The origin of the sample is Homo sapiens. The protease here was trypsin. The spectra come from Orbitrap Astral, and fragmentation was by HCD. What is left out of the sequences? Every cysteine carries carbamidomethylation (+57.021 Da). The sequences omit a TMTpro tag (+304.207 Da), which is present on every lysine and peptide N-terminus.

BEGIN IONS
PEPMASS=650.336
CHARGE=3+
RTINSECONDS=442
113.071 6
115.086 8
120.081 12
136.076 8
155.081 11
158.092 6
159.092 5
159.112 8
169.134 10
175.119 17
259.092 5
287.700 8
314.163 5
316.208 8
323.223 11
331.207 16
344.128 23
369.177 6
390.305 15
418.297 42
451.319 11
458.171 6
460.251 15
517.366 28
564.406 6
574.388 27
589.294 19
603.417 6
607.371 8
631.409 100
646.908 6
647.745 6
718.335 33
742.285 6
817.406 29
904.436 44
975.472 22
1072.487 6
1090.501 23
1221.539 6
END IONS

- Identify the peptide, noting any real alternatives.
  LVGGPMDASVEEEGVR
Estimated confidence: 99%

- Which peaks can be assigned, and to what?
  - internal-GP, 155.081
- y1-NH3, 158.092
- y1, 175.119
- internal-EE, 259.092
- y3, 331.207
- internal-PMD, 344.128
- a1, 390.305
- b1, 418.297
- y4, 460.251
- b2, 517.366
- b3, 574.388
- y5, 589.294
- a4, 603.417
- b4, 631.409
- y6, 718.335
- y7, 817.406
- y8, 904.436
- y9, 975.472
- y10-H2O, 1072.487
- y10, 1090.501
- y11, 1221.539

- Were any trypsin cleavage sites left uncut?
  No site was missed.

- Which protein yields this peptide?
  Cystatin-C (CST3, P01034), residues 35 to 50.

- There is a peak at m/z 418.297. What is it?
  It is b1 at m/z 418.297: the first residue (L), charge 1+.